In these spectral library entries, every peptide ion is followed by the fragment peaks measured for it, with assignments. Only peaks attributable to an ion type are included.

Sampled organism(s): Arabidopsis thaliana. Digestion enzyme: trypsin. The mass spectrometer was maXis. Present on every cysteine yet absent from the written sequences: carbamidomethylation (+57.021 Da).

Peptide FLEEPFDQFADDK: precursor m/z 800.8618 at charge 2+
233.162=0.34 a2;
261.157=0.14 b2;
390.201=0.17 b3;
519.244=0.23 b4;
541.741=0.27 y9^2+;
838.354=0.17 y7;
985.418=0.10 y8;
1082.476=1.00 y9;
1211.515=0.13 y10;
1340.562=0.16 y11;
1341.571=0.16 y11 isotope
Confidence in the match: 99%

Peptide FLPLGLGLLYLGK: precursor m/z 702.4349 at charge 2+
317.218=0.17 y3;
480.285=0.34 y4;
593.362=0.31 y5;
706.445=0.11 y6;
763.474=0.27 y7;
933.573=1.00 y9;
1046.652=0.37 y10
Confidence in the match: 99%

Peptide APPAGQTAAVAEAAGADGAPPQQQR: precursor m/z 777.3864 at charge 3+
301.152=0.08 QTA internal;
377.202=0.39 y6^2+;
451.227=0.07 PPQQ internal;
623.316=0.08 b7;
656.343=0.13 y5;
753.399=1.00 y6;
765.387=0.08 b9;
824.437=0.08 y7;
864.456=0.27 b10;
881.456=0.16 y8;
918.462=0.06 b11-17;
935.488=0.09 b11;
996.481=0.25 y9;
1064.539=0.08 b12;
1135.568=0.12 b13;
1206.610=0.07 b14;
1577.755=0.07 b19
Confidence in the match: 99%